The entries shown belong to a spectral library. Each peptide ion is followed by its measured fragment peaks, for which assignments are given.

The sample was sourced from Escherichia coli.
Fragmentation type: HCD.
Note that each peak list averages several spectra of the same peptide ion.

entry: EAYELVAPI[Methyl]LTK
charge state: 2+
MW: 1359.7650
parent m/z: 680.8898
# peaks
  (101.071,23)
  (102.055,10) <a1>
  (120.081,29)
  (124.513,14)
  (124.524,11)
  (124.529,9)
  (124.538,9)
  (124.545,11)
  (124.550,12)
  (124.555,7)
  (124.562,8)
  (124.570,13)
  (124.579,14)
  (124.599,13)
  (124.607,7)
  (129.102,6) <y1-H2O>
  (136.076,100) <Y immonium>
  (147.113,9) <y1>
  (155.081,12)
  (157.134,6)
  (169.133,21)
  (173.092,18) <a2>
  (175.119,16)
  (183.076,11) <b2-H2O>
  (185.128,5)
  (197.128,15)
  (197.165,7)
  (199.181,46)
  (201.087,23) <b2>
  (215.139,5)
  (225.160,9)
  (227.102,6)
  (227.175,10)
  (242.150,6)
  (248.160,9) <y2>
  (265.118,13)
  (288.203,9)
  (293.113,38)
  (296.197,6) <int API[Methyl]>
  (301.786,24)
  (318.144,9)
  (338.244,8) <int PI[Methyl]L>
  (346.140,13) <b3-H2O>
  (355.234,6)
  (361.244,13) <y3>
  (364.150,14) <b3>
  (406.197,8) <int YEL>
  (474.281,10)
  (475.182,12) <b4-H2O>
  (493.193,7) <b4>
  (545.319,13)
  (585.397,37) <y5>
  (656.434,36) <y6>
  (755.503,31) <y7>
  (818.434,6)
  (819.438,11)
  (868.587,25) <y8>
  (934.464,18)
  (954.482,15)
  (997.630,12) <y9>
  (1004.497,13)
  (1005.502,27)
  (1133.559,34)
  (1163.648,6)
How sure: 99%

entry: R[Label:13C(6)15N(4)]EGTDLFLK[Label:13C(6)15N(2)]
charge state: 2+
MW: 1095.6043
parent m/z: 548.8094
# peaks
  (90.095,46)
  (91.054,2)
  (101.071,4)
  (102.055,3) <E immonium>
  (103.054,6)
  (110.071,24)
  (120.081,76) <F immonium>
  (120.095,4)
  (129.066,3)
  (129.102,36)
  (130.086,6)
  (136.076,10)
  (137.103,30)
  (137.116,31) <y1-H2O>
  (141.102,3)
  (143.118,4)
  (147.112,4)
  (155.127,30) <y1>
  (156.076,2)
  (159.091,3)
  (159.113,15)
  (167.093,2)
  (167.103,2)
  (167.117,3)
  (169.097,3)
  (171.113,3)
  (173.128,3)
  (175.118,4)
  (185.127,6)
  (187.107,12)
  (197.128,3)
  (215.139,4)
  (216.134,4)
  (233.164,4)
  (238.141,4)
  (250.140,5)
  (268.165,3) <a2>
  (268.211,10) <y2>
  (275.207,3)
  (278.135,2)
  (286.139,4)
  (373.171,2)
  (415.279,2) <y3>
  (471.254,2)
  (479.244,3)
  (497.270,9)
  (551.231,16)
  (568.253,5)
  (569.254,100) <b5>
  (654.343,4) <a6>
  (664.317,4)
  (681.345,3)
  (682.338,37) <b6>
  (759.435,3)
  (783.388,6)
  (801.411,36) <a7>
  (811.387,2)
  (829.406,22) <b7>
  (858.500,4)
  (896.472,2)
  (914.496,15) <a8>
  (942.488,2) <b8>
  (986.593,2)
  (1073.626,3)
How sure: 99%

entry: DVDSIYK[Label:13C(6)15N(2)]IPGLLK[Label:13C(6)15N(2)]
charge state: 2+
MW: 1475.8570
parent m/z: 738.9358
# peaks
  (90.095,58)
  (91.054,8)
  (101.071,9)
  (102.055,10)
  (110.071,40)
  (115.086,6)
  (120.081,35)
  (127.086,12)
  (129.066,6)
  (129.102,17)
  (130.086,5)
  (136.075,45) <Y immonium>
  (137.103,22)
  (137.116,69) <y1-H2O>
  (141.102,7)
  (142.086,10)
  (143.117,25)
  (155.081,27)
  (155.126,25) <y1>
  (159.091,8)
  (169.097,10)
  (169.133,9)
  (170.117,10)
  (171.112,27)
  (173.092,6)
  (173.128,12)
  (175.118,5)
  (183.149,7)
  (185.127,17)
  (187.107,100) <a2>
  (187.143,9)
  (197.128,14)
  (201.123,10)
  (203.066,13)
  (204.133,8)
  (211.143,6)
  (212.102,8)
  (215.102,46) <b2>
  (215.138,10)
  (217.081,6)
  (235.118,6)
  (240.170,6)
  (242.149,15)
  (268.210,17) <y2>
  (269.168,7)
  (278.112,8)
  (298.139,12) <int DSI-H2O>
  (300.179,19)
  (316.149,8) <int DSI>
  (330.128,20) <b3>
  (353.254,16)
  (355.232,5)
  (365.181,6)
  (382.251,5)
  (399.150,22) <b4-H2O>
  (417.160,14) <b4>
  (436.218,6)
  (438.315,6) <y4>
  (512.234,7) <b5-H2O>
  (517.358,7)
  (535.368,63) <y5>
  (648.451,10) <y6>
  (804.503,5)
  (947.622,6) <y8>
How sure: 99%